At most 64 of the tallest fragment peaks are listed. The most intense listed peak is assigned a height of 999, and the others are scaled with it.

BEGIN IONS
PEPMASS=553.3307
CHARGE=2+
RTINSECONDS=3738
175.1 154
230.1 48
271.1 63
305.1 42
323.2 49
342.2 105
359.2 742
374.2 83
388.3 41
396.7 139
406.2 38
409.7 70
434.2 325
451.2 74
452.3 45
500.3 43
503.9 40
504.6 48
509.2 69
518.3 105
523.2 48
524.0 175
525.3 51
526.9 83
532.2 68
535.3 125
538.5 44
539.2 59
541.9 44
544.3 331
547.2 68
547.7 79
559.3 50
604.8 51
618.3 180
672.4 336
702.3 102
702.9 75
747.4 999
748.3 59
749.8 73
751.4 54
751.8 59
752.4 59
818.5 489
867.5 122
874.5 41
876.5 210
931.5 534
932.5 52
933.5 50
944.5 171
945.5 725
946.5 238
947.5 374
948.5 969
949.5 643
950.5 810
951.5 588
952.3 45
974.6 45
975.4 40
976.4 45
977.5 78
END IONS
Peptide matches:
1. (+304.21)-ELAEALR - confident
PTMs: a TMTpro tag on the N-terminus
Calculated monoisotopic mass: 1104.6464 Da
Mass error: +0.4 ppm
Share of listed intensity explained: 38%
Bond coverage: 6 of 6
Residues the ladder does not order: none
Peaks accounted for:
ion	m/z
b4	747.4
y3	359.2
b6	931.5
b5	818.5
y6	672.4
parent-H2O++	544.3
b1	434.2
b3	618.3
y1	175.1
y3-NH3	342.2
b2	547.2
b4 M+1	748.3
b6 M+1	932.5
y5	559.3
a1	406.2

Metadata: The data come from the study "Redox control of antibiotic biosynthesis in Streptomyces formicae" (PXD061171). The material is from Streptomyces formicae. The sample: material: whole-cell biomass; medium: SFM agar; time: 5 days growth. Proteins were digested with trypsin. Fragment spectra were generated by CID and measured on Orbitrap Eclipse. Fragment masses are of low resolution, good to about 0.5 m/z.